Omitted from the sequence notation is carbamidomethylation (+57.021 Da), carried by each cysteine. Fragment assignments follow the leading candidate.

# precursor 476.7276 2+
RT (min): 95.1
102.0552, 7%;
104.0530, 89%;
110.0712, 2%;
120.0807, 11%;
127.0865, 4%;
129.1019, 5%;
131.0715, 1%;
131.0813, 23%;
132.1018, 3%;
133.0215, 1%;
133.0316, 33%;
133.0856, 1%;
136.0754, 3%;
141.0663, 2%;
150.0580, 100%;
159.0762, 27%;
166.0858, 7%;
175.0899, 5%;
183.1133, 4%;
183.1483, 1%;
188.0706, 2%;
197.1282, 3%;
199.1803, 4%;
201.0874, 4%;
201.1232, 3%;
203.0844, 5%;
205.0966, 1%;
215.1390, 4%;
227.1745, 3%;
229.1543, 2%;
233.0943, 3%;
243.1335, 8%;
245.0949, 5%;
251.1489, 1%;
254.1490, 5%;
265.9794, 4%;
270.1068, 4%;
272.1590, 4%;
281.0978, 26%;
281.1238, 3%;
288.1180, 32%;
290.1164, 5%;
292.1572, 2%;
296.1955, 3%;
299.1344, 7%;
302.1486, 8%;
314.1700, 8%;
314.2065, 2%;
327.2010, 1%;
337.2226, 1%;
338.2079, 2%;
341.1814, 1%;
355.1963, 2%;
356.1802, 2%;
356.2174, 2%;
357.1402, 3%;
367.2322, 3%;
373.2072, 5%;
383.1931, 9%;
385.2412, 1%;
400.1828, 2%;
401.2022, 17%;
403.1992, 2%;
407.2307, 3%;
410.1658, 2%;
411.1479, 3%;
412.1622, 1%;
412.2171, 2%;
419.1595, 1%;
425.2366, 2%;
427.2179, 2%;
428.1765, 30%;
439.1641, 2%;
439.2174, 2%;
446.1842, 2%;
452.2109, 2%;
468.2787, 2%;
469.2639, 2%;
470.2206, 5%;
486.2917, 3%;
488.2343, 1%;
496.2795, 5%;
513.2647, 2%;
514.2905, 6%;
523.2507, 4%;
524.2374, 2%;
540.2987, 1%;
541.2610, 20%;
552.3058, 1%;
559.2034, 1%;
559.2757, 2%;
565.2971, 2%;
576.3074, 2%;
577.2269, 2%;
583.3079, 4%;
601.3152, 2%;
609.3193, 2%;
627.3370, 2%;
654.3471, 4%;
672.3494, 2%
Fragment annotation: imm. E at 102.0552 | imm. M at 104.0530 | a2+ at 131.0813 | b2-H2O+ at 141.0663 | y1+ at 150.0580 | b2+ at 159.0762 | int. AM-CO at 175.0899 | int. LS-H2O at 183.1133 | int. LL-CO at 199.1803 | int. AE at 201.0874 | int. LS at 201.1232 | int. AM at 203.0844 | int. EL-CO at 215.1390 | int. LL at 227.1745 | int. EL at 243.1335 | int. LSA-H2O at 254.1490 | b3-H2O+ at 270.1068 | int. LSA at 272.1590 | y2+ at 281.0978 | b3+ at 288.1180 | int. SAM at 290.1164 | int. LLS-H2O at 296.1955 | int. AEL at 314.1700 | int. LLS at 314.2065 | int. ELL-H2O at 338.2079 | int. ELL at 356.2174 | a4+ at 373.2072 | b4-H2O+ at 383.1931 | int. LLSA at 385.2412 | b4+ at 401.2022 | int. LSAM at 403.1992 | y4+ at 439.1641 | a5+ at 486.2917 | b5-H2O+ at 496.2795 | b5+ at 514.2905 | b6-H2O+ at 583.3079 | b6+ at 601.3152 | b7-H2O+ at 654.3471 | b7+ at 672.3494
Assignment: SAELLSAMM (prob. 99%)
Calculated monoisotopic mass: 951.4405 Da; Cleavages seen: 7 of 8; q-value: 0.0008; Taxon: Homo sapiens; Residues whose order the peaks leave open: S1-A2

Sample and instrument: The analysed material came from Homo sapiens. The sample was digested using chymotrypsin. Data were collected with HCD fragmentation on Q Exactive Plus.